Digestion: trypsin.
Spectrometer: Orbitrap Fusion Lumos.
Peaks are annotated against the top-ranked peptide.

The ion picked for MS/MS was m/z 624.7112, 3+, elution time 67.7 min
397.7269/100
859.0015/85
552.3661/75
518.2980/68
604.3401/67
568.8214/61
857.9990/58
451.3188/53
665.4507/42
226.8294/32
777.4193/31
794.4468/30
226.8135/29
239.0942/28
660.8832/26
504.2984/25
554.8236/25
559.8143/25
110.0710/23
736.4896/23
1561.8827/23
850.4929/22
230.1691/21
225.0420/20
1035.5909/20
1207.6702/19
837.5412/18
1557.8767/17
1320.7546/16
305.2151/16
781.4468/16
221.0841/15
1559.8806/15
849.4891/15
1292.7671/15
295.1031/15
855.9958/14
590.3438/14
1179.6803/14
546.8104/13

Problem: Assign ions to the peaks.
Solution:
y1 451.3188
y2 552.3661
y3 665.4507
y4 736.4896
y5 837.5412
b4 794.4468
b4²⁺ 397.7269
b6 1035.5909
b6²⁺ 518.2980
b7²⁺ 568.8214
b8 1207.6702
b8²⁺ 604.3401
b9 1320.7546
b9²⁺ 660.8832
b4-NH3 777.4193
b7-H2O²⁺ 559.8143
a8 1179.6803
a9 1292.7671
cleaved tag 305.2151

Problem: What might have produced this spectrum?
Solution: (tmtpro)-RFADLQTALTK(tmtpro)
Certainty: 0.99

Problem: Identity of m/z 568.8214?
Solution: The ion b7²⁺ gives the peak at m/z 568.8214; it corresponds to the first 7 residues (RFADLQT), charge 2+.